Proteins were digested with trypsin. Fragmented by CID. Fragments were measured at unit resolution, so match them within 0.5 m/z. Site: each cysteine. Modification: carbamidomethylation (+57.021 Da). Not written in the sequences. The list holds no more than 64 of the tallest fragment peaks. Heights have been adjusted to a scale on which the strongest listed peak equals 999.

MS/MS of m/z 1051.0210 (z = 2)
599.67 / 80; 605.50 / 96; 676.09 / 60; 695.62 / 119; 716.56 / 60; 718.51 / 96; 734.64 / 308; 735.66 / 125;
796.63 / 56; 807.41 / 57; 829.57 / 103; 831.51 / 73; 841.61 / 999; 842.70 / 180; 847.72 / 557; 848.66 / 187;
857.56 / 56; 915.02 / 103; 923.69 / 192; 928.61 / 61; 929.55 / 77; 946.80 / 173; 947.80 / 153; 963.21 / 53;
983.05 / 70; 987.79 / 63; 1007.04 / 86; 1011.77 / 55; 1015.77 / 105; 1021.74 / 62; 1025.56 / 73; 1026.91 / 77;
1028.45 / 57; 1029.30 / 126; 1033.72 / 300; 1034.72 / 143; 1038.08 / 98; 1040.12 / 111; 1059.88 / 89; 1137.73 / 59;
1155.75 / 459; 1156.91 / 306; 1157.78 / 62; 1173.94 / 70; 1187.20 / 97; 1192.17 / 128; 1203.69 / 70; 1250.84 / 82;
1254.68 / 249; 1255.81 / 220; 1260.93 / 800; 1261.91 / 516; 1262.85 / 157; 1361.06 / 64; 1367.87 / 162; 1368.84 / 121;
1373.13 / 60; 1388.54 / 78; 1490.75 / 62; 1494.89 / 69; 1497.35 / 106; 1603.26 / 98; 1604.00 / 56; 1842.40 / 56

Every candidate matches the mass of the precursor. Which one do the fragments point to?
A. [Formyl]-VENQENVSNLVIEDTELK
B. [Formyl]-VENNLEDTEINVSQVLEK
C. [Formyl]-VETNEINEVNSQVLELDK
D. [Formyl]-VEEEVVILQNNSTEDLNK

It is A, [Formyl]-VENQENVSNLVIEDTELK.

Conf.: 0.90
Fragment ions: 605.50 (y5) | 734.64 (y6) | 847.72 (y7) | 946.80 (y8) | 1059.88 (y9) | 1173.94 (y10) | 1260.93 (y11) | 987.79 (y17²⁺) | 841.61 (b7) | 928.61 (b8) | 1155.75 (b10) | 1254.68 (b11) | 1367.87 (b12) | 716.56 (y6-H2O) | 829.57 (y7-H2O) | 1025.56 (b9-NH3) | 1137.73 (b10-H2O) | 735.66 (y6+i) | 842.70 (b7+i) | 848.66 (y7+i) | 1156.91 (b10+i) | 1255.81 (b11+i) | 1261.91 (y11+i) | 1368.84 (b12+i)